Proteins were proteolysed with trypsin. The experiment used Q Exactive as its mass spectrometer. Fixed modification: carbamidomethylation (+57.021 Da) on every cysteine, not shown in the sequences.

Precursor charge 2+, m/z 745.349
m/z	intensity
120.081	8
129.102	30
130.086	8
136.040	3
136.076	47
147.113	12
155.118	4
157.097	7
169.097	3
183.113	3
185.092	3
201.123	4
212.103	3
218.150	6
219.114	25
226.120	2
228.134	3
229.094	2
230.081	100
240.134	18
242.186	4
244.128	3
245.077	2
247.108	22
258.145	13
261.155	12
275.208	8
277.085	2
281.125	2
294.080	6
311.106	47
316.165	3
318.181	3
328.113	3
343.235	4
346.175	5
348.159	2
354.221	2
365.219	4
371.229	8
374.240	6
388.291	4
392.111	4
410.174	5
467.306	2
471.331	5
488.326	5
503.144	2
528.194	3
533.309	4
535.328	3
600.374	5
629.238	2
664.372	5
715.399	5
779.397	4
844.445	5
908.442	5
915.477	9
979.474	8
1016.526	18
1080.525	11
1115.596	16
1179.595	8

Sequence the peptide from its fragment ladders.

The neutral mass calculated from the precursor m/z 745.349 and charge 2+ is 1488.683 Da.

Take water plus a proton (19.018) as the start and read the y series from the C-terminus:
y1 147.113: +128.095 = K
y2 275.208: +128.095 = K
y3 388.291: +113.083 = L/I
y4 535.328: +147.037 = M(+15.99)
y5 664.372: +129.044 = E
y6 779.397: +115.025 = D
y7 908.442: +129.045 = E
y8 979.474: +71.032 = A
y9 1080.525: +101.051 = T
y10 1179.595: +99.070 = V
MH+ - last y ion: 310.10 = maybe M(+15.99) + Y; order not shown

b series, reading in from the N-terminus, initial value a proton (1.007):
b2 311.106: +310.099 = maybe M(+15.99) + Y; order not shown
b3 410.174: +99.068 = V

That gives <310.099>VTAEDEM(ox)LKK; these steps do not settle the rest. L is written for L/I.

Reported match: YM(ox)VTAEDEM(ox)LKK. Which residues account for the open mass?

- YM(ox): calculated 310.099, observed 310.099
Peptide mass: 1488.684 Da (calculated).

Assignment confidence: secure, 99%
Peak annotations:
* 311.106 = b2
* 136.076 = imm(Y)
* 129.102 = y1-H2O
* 247.108 = b2-CH4SO
* 1016.526 = y9-CH4SO
* 1115.596 = y10-CH4SO
* 147.113 = y1
* 1080.525 = y9
* 915.477 = y8-CH4SO
* 979.474 = y8
* 130.086 = y1-NH3
* 275.208 = y2
* 1179.595 = y10
* 410.174 = b3
* 346.175 = b3-CH4SO
* 664.372 = y5
* 715.399 = y6-CH4SO
* 600.374 = y5-CH4SO
* 844.445 = y7-CH4SO
* 908.442 = y7
* 471.331 = y4-CH4SO
* 388.291 = y3
* 779.397 = y6
* 392.111 = internal DEM(ox)
* 535.328 = y4
* 348.159 = internal M(ox)VT